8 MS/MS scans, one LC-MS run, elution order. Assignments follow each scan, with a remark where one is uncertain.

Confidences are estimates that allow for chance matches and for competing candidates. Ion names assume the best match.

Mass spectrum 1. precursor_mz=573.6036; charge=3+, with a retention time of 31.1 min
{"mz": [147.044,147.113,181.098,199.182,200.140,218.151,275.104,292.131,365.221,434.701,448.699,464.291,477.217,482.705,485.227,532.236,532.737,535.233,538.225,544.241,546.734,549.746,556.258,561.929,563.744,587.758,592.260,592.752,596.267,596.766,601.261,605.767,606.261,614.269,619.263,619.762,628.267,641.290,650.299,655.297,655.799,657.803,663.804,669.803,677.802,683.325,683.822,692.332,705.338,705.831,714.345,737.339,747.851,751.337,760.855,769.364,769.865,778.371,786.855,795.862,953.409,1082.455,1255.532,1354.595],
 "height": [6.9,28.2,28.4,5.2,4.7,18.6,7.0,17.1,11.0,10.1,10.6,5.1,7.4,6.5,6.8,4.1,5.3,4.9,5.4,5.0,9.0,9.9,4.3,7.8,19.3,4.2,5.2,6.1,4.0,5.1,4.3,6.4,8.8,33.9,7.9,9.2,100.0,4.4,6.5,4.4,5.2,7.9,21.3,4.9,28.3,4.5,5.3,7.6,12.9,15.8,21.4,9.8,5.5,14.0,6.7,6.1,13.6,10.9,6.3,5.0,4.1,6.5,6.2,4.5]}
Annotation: 147.11 [y1], 200.14 [y2-H2O], 218.15 [y2], 275.10 [b2-NH3], 292.13 [b2], 365.22 [y3], 464.29 [y4], 535.23 [y9-H2O^2+], 544.24 [y9^2+], 592.26 [y10-H2O^2+], 592.75 [y10-NH3^2+], 601.26 [y10^2+], 657.80 [y11^2+], 705.83 [y12-NH3^2+], 714.35 [y12^2+], 769.36 [y13-H2O^2+], 769.87 [y13-NH3^2+], 778.37 [y13^2+], 1255.53 [b10], 1354.60 [b11]
Peptide matches:
* YQLINPETEEVFAK + a calcium ion in place of two protons (+37.947 Da) (site open) (confidence 0.90)
Protein match: Acetate kinase (ackA, Q8RED7)

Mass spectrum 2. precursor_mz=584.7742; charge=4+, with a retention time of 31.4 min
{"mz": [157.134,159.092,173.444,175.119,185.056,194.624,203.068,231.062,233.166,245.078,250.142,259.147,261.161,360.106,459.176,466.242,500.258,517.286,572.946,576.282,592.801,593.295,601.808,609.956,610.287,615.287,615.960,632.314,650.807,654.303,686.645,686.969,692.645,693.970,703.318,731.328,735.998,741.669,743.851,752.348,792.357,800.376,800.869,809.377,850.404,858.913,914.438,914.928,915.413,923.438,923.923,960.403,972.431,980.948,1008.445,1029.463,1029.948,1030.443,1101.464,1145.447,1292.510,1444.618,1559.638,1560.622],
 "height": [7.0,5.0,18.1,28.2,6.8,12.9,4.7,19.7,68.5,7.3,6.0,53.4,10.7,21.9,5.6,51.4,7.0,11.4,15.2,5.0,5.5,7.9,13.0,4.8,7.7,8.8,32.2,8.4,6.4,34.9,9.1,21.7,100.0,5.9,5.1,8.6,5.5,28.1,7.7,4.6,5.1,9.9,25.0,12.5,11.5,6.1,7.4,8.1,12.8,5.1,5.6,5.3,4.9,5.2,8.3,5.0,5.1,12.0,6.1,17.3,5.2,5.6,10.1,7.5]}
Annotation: 159.09 [imm(W)], 175.12 [y1], 194.62 [y3^2+], 203.07 [int. N[Deamidated]D-CO], 231.06 [int. N[Deamidated]D], 233.17 [a2], 245.08 [int. DE], 250.14 [y4-H2O^2+], 259.15 [y4^2+], 261.16 [b2], 360.11 [int. N[Deamidated]DE], 459.18 [int. N[Deamidated]DEV], 466.24 [y7^2+], 500.26 [y4-NH3], 517.29 [y4], 572.95 [y13^3+], 592.80 [y9-H2O^2+], 593.30 [y9-NH3^2+], 601.81 [y9^2+], 615.29 [y5-NH3], 615.96 [y14^3+], 632.31 [y5], 650.81 [y10-NH3^2+], 654.30 [y15^3+], 692.65 [y16^3+], 741.67 [y17^3+], 743.85 [y11-NH3^2+], 800.38 [y12-H2O^2+], 800.87 [y12-NH3^2+], 809.38 [y12^2+], 850.40 [y13-NH3^2+], 858.91 [y13^2+], 914.93 [y14-NH3^2+], 923.44 [y14^2+], 972.43 [y15-NH3^2+], 980.95 [y15^2+], 1029.95 [y16-NH3^2+], 1030.44 [y16-NH3^2+ isotope]
Peptide matches:
* LFN[Deamidated]DEVNWDRDWLDEGRR (confidence 0.95)
Bond coverage: 12 of 17; Protein match: Metallo-beta-lactamase domain protein (HMPREF0397_1186, D5RDA1)

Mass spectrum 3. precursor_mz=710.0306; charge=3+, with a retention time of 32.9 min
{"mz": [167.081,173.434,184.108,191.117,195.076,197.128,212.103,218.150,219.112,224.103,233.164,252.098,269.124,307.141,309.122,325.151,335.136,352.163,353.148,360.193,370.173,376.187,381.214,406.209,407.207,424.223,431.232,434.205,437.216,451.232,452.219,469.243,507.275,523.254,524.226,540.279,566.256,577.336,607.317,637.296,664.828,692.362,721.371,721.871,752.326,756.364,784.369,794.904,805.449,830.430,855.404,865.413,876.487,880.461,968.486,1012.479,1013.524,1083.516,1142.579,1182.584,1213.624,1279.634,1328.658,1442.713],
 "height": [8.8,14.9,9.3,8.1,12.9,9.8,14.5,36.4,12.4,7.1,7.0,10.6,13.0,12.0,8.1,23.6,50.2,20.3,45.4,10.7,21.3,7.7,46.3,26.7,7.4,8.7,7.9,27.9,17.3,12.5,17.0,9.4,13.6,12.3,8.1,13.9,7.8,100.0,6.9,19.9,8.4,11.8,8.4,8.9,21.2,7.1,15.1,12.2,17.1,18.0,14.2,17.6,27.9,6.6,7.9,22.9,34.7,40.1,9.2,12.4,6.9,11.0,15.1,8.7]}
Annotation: 184.11 [a2], 191.12 [int. AF-CO], 195.08 [b2-NH3], 197.13 [int. PV], 212.10 [b2], 218.15 [y2], 219.11 [int. AF], 252.10 [b3-NH3], 269.12 [b3], 352.16 [b4-H2O], 353.15 [b4-NH3], 360.19 [int. PVY], 370.17 [b4], 376.19 [int. FID], 381.21 [y3], 431.23 [int. PVYA], 437.22 [int. HALD], 451.23 [b5-H2O], 452.22 [b5-NH3], 469.24 [b5], 507.28 [y9^2+], 523.25 [b6-NH3], 540.28 [b6], 577.34 [y5], 607.32 [y11^2+], 664.83 [y12^2+], 692.36 [y6], 721.37 [y13^2+], 721.87 [y13^2+ isotope], 794.90 [y14^2+], 805.45 [y7], 830.43 [y15^2+], 876.49 [y8], 968.49 [b10-H2O], 1142.58 [y10], 1213.62 [y11], 1328.66 [y12]
Peptide matches:
* [Delta:H(2)C(2)]-QGGTVAFIDAEHALDPVYAK (confidence 0.85)
* something else (confidence 0.15)
Bond coverage: 16 of 19; Protein match: Protein RecA (recA, Q8RFY0)

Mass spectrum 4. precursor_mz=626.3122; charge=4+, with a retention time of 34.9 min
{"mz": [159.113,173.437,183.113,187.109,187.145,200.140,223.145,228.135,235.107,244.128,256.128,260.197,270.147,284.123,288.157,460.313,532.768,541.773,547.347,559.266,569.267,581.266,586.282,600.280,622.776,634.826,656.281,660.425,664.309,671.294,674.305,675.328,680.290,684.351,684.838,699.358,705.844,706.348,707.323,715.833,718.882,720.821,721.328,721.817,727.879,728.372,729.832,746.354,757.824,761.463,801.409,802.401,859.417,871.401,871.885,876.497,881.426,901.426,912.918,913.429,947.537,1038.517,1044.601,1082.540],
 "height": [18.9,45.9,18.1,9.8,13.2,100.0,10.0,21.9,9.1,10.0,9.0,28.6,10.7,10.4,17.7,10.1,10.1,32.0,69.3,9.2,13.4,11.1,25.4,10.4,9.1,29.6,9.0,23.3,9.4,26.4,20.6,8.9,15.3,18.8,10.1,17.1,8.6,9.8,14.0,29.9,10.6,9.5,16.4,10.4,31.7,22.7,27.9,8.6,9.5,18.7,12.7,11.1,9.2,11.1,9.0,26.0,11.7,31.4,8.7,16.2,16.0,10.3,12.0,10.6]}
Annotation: nothing assigned
Peptide matches: unassigned

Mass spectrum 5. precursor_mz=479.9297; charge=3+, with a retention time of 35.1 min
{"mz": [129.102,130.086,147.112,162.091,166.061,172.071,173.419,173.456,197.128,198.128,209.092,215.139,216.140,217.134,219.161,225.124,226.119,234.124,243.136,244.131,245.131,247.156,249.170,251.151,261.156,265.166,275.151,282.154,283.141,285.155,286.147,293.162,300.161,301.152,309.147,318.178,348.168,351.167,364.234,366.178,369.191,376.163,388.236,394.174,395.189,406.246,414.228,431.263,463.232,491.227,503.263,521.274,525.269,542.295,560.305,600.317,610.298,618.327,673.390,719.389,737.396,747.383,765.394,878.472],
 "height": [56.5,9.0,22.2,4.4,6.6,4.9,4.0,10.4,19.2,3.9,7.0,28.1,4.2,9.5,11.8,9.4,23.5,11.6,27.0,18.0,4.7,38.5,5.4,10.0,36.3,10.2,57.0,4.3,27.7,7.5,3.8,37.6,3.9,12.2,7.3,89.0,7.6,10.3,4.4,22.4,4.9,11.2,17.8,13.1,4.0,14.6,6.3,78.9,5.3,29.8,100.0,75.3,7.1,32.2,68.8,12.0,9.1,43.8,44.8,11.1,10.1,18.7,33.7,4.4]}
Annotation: 129.10 [y1-H2O], 130.09 [y1-NH3], 147.11 [y1], 172.07 [int. GN], 215.14 [int. LE-CO], 217.13 [int. PF-CO], 225.12 [int. LE-H2O], 243.14 [int. LE], 244.13 [y2-NH3], 245.13 [int. PF], 251.15 [int. HL], 261.16 [y2], 265.17 [a2], 275.15 [b2-H2O], 285.16 [int. IGN], 293.16 [b2], 301.15 [y3-NH3], 318.18 [y3], 366.18 [int. HLD], 388.24 [b3-H2O], 406.25 [b3], 431.26 [y4], 463.23 [int. HLDP], 503.26 [b4-H2O], 521.27 [b4], 542.30 [y5-H2O], 560.31 [y5], 600.32 [b5-H2O], 618.33 [b5], 673.39 [y6], 719.39 [precursor^2+], 737.40 [a6], 747.38 [b6-H2O], 765.39 [b6], 878.47 [b7]
Peptide matches:
* [Acetyl]-LHLDPFLEIGNK (confidence 0.85)
* something else (confidence 0.15)
Bond coverage: 10 of 11; Protein match: DNA-directed RNA polymerase subunit alpha (rpoA, Q8RE44)

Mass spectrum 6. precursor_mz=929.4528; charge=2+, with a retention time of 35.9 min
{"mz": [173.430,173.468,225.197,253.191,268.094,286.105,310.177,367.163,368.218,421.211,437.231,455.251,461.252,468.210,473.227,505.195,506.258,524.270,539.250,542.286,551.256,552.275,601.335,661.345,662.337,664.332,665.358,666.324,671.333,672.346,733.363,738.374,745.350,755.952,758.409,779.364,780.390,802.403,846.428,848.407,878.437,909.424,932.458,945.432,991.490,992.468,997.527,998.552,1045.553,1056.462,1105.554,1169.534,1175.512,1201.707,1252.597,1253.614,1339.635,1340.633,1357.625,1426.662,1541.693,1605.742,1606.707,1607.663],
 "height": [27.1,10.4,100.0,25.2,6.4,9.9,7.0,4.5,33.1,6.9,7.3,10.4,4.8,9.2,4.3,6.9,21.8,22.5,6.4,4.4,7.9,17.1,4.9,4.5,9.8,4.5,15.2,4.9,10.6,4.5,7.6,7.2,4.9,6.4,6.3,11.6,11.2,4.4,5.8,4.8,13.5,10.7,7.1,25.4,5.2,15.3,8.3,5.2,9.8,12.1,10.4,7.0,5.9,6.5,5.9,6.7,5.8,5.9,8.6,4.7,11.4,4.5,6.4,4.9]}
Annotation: 225.20 [a2], 253.19 [b2], 310.18 [y2], 368.22 [b3], 421.21 [y3-NH3], 437.23 [b4-H2O], 455.25 [b4], 505.20 [int. IM[Oxidation]ED], 524.27 [b5-H2O], 542.29 [b5], 552.28 [y4], 665.36 [y5], 671.33 [b6-H2O], 780.39 [y6], 909.42 [y7], 992.47 [y8-CH4SO], 1056.46 [y8], 1105.55 [y9-CH4SO], 1169.53 [y9], 1175.51 [b10-H2O]
Peptide matches:
* [Delta:H(2)C(2)]-LIDSSFIM[Oxidation]EDLNQYK (confidence 0.85)
* something else (confidence 0.15)
Bond coverage: 11 of 14; Protein match: FAD dependent oxidoreductase (fixC, D5REM2)

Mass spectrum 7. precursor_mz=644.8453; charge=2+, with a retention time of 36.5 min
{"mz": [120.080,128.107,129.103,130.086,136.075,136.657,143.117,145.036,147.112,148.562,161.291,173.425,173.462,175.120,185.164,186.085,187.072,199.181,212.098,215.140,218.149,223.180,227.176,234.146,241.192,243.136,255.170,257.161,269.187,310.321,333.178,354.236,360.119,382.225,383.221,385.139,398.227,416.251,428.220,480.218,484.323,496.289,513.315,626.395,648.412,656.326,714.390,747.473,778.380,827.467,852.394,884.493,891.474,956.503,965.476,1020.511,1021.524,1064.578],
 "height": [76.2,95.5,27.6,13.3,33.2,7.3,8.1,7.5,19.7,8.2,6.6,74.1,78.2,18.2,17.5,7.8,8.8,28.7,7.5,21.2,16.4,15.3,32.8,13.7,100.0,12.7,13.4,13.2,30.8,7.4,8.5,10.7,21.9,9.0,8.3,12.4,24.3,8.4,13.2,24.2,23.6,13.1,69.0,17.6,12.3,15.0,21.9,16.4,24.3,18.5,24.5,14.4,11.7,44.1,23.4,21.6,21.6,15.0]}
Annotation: 128.11 [a1], 129.10 [y1-H2O], 130.09 [y1-NH3], 147.11 [y1], 241.19 [a2], 269.19 [b2], 333.18 [y3], 398.23 [b3], 480.22 [y4], 778.38 [y7], 827.47 [y8-CH4SO], 891.47 [y8], 956.50 [b8], 1020.51 [y9], 1021.52 [y9 isotope]
Peptide matches:
* [Acetyl]-LIELANLM[Oxidation]ADK (confidence 0.85)
* something else (confidence 0.15)
Bond coverage: 6 of 10; Protein match: Metallo-beta-lactamase domain protein (fprA, D5RFV7)

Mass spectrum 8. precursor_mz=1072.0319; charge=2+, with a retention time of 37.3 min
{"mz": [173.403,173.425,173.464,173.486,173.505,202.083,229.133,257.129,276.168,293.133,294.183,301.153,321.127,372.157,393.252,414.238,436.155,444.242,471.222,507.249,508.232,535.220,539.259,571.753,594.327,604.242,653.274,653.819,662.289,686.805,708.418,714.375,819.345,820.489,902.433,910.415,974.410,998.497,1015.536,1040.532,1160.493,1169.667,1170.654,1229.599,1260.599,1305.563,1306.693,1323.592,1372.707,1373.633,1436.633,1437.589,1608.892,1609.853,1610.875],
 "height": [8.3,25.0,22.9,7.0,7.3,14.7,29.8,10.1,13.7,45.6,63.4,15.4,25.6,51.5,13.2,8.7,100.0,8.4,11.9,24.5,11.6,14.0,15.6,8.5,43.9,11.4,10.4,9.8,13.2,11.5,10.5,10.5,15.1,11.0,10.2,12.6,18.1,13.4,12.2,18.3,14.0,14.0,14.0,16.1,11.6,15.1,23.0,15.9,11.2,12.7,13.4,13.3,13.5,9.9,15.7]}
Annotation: 202.08 [int. SN], 257.13 [b2-CH4SO], 293.13 [a2], 294.18 [y2], 301.15 [int. VSN], 321.13 [b2], 372.16 [b3-CH4SO], 393.25 [y3], 414.24 [int. ISNV], 436.16 [b3], 471.22 [b4-CH4SO], 535.22 [b4], 571.75 [b10-H2O^2+], 594.33 [y5], 604.24 [b5-H2O], 653.27 [b11-H2O^2+], 662.29 [b11^2+], 819.35 [b7-H2O], 820.49 [y7], 974.41 [b8], 1160.49 [b10], 1169.67 [y10], 1305.56 [b11-H2O], 1306.69 [y11], 1323.59 [b11], 1436.63 [b12]
Peptide matches:
* [Delta:H(2)C(2)]-M[Oxidation]FDVSNTHVSYLISNVFK (confidence 0.85)
* something else (confidence 0.15)
Bond coverage: 11 of 17; Protein match: Metallo-beta-lactamase domain protein (HMPREF0397_1186, D5RDA1)

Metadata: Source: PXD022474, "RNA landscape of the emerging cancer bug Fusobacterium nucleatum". The sample under study is from Fusobacterium nucleatum subsp. nucleatum ATCC 23726. The sample: strain: ATCC 23726. Peptides were generated by digestion with trypsin. Tandem mass spectra were obtained on Orbitrap Fusion by means of HCD fragmentation.